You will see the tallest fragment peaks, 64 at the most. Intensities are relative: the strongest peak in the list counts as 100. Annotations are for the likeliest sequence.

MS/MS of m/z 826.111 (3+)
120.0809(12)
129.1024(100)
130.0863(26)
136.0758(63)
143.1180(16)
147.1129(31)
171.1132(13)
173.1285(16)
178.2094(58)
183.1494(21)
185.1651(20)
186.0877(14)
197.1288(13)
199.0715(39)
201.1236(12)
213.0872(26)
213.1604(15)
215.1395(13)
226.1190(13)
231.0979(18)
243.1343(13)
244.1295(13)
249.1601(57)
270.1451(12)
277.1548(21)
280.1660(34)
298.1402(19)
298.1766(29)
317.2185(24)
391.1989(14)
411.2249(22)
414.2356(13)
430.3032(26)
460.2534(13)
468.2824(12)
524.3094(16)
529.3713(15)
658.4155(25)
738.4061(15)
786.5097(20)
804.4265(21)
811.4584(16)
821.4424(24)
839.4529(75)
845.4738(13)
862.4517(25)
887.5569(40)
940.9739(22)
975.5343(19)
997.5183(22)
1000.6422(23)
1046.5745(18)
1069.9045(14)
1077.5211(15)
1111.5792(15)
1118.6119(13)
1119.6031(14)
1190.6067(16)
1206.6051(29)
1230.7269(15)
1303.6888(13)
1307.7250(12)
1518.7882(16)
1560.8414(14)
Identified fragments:
y1 +K: 147.1129
y3 +GL: 317.2185
y4 +L: 430.3032
y5 +V: 529.3713
y6 +E: 658.4155
y7 +K: 786.5097
y8 +T: 887.5569
y9 +I: 1000.6422
y11 +TE: 1230.7269
y14 +DSQ: 1560.8414
y1-H2O: 129.1024
y1-NH3: 130.0863
Rank 1: [Acetyl]-E[Glu->pyro-Glu]ILNT[Phospho]LKDSQTEITKEVLGLK
How sure: 80%
Competing matches: [Acetyl]-E[Glu->pyro-Glu]ILNTLKDS[Phospho]QTEITKEVLGLK (confidence 10%)
Neutral mass: 2475.311 Da

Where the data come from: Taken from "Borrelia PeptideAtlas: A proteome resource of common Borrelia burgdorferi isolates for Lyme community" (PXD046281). organism=Borreliella burgdorferi. Conditions of this sample: run type: fraction series; strain: B31-5A4; extract: total proteome, high pH reversed-phase fractionation; fraction: fraction 12.